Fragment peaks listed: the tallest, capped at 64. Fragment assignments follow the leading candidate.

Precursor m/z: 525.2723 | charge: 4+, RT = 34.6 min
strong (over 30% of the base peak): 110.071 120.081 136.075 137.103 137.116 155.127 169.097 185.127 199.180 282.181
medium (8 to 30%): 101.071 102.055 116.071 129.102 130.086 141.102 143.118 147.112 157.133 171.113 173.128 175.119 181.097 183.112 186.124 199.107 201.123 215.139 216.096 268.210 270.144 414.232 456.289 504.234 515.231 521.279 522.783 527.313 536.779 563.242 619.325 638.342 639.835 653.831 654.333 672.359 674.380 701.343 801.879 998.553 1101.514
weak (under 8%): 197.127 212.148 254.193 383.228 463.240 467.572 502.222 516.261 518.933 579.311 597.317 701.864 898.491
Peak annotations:
  102.055 immonium E
  110.071 immonium H
  136.075 immonium Y
  137.116 y1-H2O
  155.127 y1
  171.113 a2
  181.097 b2-H2O
  199.107 b2
  254.193 y2
  270.144 b3
  282.181 PAL internal
  383.228 b4
  456.289 y4
  467.572 y11(3+)
  619.325 y10(2+)
  672.359 y6
  801.879 y13(2+)
  1101.514 y9
Candidate sequences:
#1 TPALISDYK(+8.01)EYHTDTTVK(+8.01): 0.99
Modified residues: a heavy SILAC label on K9 and a heavy SILAC label on K18
Formula: C81[13C]12H144N18[15N]4O32
Calculated mass: 2097.0601 Da
Matched intensity: 39%
Protein match: DNA topoisomerase 2-beta (TOP2B, Q02880)
Location: 971-988
Organism: Homo sapiens
Order taken from the database: T1-P2, S6-D7, E10-H12, T13-D14

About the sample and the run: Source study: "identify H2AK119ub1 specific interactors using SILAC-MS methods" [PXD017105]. Sample species: Homo sapiens. Sample conditions: strain: HEK293T; material: nuclear extract pull-down; extract: mononucleosome pull-down, in-gel digest; bait: H2AK119ub1 mononucleosome and unmodified H2A mononucleosome mixed. The peptides come from proteins digested with trypsin. The fragmentation method was HCD, and the measurements were made on Q Exactive.